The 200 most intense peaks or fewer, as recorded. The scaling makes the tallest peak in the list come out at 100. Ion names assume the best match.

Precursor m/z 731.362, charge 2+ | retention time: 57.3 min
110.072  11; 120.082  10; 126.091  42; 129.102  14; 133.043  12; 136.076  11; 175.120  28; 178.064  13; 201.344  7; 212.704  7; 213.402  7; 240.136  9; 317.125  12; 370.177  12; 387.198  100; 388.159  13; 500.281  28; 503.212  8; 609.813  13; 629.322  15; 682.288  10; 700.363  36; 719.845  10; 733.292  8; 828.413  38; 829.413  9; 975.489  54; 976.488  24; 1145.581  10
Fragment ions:
  175.12 y1
  387.20 y3
  500.28 y4
  629.32 y5
  700.36 y6
  828.41 y7
  975.49 y8
  1145.58 y9
  317.13 b3
  370.18 y3-NH3
  129.10 a2
  120.08 imm. F
  126.09 imm. K(ac)-NH3
  133.04 imm. C(cam)
  829.41 y7 M+1
  976.49 y8 M+1
Peptide: VGC(+57.02)K(+42.01)FQAEIPDR, probability 99%
Modified residues: carbamidomethylation on C3 and acetylation on K4 | Molecular formula: C63H100N18O20S | Calculated monoisotopic mass: 1460.7082 Da | Intensity explained: 78% | Order not shown by the fragments: V1-C3, P10-D11

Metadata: Species sampled: Mus musculus. Sample details: strain: 3T3-L1; material: differentiating adipocyte cells; extract: acetyl-lysine peptide immunoaffinity enrichment. Digestion: trypsin. Acquisition was done on Q Exactive HF.